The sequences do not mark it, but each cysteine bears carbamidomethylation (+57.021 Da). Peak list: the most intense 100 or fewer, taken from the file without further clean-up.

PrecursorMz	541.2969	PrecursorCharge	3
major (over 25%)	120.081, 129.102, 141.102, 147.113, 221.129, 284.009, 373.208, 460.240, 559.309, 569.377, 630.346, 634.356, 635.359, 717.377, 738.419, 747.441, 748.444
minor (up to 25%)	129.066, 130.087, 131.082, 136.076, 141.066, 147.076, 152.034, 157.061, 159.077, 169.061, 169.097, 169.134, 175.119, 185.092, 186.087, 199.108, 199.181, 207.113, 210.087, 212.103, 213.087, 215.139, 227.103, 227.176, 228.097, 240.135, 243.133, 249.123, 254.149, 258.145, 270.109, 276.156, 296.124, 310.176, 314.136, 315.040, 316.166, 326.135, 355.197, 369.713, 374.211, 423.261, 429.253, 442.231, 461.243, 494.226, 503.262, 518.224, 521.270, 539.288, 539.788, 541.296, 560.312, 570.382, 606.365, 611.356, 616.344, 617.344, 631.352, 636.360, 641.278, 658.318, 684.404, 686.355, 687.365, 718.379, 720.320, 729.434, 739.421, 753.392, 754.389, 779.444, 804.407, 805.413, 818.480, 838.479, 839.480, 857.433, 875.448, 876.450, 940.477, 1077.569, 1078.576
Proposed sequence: KAFSSLLASSAVSPEK, firm
Mods: none; Formula: C72H120N18O24; Mass error: -2.1 ppm; Share of listed intensity explained: 59%; Backbone bonds with an ion: 11 of 15; From protein: Interleukin-4 receptor subunit alpha (IL4R, P24394); Residues whose order the peaks leave open: K1-S5
Explained peaks:
147.113: y1
276.156: y2
373.208: y3
460.240: y4
559.309: y5
630.346: y6
717.377: y7
804.407: y8
875.448: y9
521.270: b5
634.356: b6
747.441: b7
818.480: b8
129.102: y1-H2O
130.087: y1-NH3
258.145: y2-H2O
355.197: y3-H2O
442.231: y4-H2O
857.433: y9-H2O
503.262: b5-H2O
616.344: b6-H2O
729.434: b7-H2O
606.365: a6
541.296: parent+++
131.082: internal AS-CO
141.066: internal AS-H2O
159.077: internal AS
185.092: internal SP
199.108: internal PE-CO
199.181: internal LL-CO
227.103: internal PE
227.176: internal LL
296.124: internal SPE-H2O
314.136: internal SPE
120.081: immonium F
374.211: y3 M+1
461.243: y4 M+1
560.312: y5 M+1
617.344: b6-H2O M+1
631.352: y6 M+1
635.359: b6 M+1
636.360: b6 M+2
718.379: y7 M+1
748.444: b7 M+1
805.413: y8 M+1
876.450: y9 M+1

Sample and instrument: The sample was sourced from Homo sapiens. Note that fragmentation was by HCD.